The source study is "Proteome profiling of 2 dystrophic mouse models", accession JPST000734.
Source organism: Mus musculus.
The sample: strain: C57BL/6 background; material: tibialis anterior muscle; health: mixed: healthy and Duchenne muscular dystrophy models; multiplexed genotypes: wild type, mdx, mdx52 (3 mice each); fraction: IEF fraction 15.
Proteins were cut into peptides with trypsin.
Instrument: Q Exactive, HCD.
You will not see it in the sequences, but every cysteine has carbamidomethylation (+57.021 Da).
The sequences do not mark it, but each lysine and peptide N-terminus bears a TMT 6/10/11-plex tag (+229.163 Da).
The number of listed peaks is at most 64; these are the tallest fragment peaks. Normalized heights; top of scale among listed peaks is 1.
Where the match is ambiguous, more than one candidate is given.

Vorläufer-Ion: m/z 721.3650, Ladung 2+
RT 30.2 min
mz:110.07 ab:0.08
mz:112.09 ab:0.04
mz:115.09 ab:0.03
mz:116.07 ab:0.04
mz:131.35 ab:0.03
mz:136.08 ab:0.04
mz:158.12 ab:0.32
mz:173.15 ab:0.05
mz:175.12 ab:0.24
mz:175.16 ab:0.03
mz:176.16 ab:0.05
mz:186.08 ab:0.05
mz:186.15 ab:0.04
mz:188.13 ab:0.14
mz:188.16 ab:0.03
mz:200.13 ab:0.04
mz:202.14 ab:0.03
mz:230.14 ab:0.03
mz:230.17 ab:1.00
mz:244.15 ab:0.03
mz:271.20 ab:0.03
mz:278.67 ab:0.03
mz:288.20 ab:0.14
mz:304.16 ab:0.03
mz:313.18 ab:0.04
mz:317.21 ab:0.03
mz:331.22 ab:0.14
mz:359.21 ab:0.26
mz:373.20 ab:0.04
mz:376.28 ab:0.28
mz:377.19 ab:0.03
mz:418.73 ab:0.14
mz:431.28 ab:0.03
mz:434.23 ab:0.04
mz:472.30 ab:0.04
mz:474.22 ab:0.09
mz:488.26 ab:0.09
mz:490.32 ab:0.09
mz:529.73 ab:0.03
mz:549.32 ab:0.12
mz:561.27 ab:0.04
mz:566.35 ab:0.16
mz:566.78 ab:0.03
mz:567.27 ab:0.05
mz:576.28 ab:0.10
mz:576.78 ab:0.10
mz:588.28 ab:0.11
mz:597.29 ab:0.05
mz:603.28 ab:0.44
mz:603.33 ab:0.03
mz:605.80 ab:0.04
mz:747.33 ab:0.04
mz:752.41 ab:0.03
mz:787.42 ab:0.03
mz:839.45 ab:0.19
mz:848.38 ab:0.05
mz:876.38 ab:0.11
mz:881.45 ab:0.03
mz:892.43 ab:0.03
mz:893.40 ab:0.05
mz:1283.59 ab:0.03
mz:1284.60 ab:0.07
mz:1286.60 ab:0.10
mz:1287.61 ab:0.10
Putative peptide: EEDSGEW(+3.99)K [very likely, 90%]
Monoisotopic mass: 1440.7138 Da; Mass error: +1.1 ppm; Matched intensity: 48%; Protein: Myomesin 2 (Myom2, Q14BI5); Measured neutral mass: 1440.715 Da; Order not fixed by the main ion series: none
Ion assignments:
y1: 376.28
y2: 566.35
y4: 752.41
y5: 839.45
b1: 359.21
b2: 488.26
b3: 603.28
b5: 747.33
b6: 876.38
y2-NH3: 549.32
a1: 331.22
a6: 848.38
tag ion: 230.17